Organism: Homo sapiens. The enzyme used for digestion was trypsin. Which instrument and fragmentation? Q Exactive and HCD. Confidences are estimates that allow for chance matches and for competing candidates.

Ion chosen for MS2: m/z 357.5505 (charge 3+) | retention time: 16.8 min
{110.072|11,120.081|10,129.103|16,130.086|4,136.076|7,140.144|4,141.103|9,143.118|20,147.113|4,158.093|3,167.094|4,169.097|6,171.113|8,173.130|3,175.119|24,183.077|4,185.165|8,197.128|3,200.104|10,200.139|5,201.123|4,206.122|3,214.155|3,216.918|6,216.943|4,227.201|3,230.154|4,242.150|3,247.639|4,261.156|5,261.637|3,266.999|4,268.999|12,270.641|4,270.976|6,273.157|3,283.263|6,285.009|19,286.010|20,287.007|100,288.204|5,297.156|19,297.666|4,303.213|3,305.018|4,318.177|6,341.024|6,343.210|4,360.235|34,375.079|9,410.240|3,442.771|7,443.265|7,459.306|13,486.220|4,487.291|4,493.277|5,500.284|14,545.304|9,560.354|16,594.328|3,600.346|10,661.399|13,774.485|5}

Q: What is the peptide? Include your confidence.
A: PAQLTTVGKR (confidence 99%)

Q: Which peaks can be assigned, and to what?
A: y1 175.119, y2 303.213, y3 360.235, y4 459.306, y4++ 230.154, y5 560.354, y6 661.399, y7 774.485, y9++ 487.291, b2 169.097, b3 297.156, b4 410.240, y1-NH3 158.093, y3-NH3 343.210, y8-H2O++ 442.771, y8-NH3++ 443.265, b5-H2O 493.277, b6-H2O 594.328, a2 141.103

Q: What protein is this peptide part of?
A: Adenylosuccinate lyase (ADSL, P30566), residues 162 to 171.

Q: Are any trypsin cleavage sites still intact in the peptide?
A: Count: 1. Location: after K9.

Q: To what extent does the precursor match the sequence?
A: Taking 357.5487 as the calculated m/z, the error equals +4.9 ppm.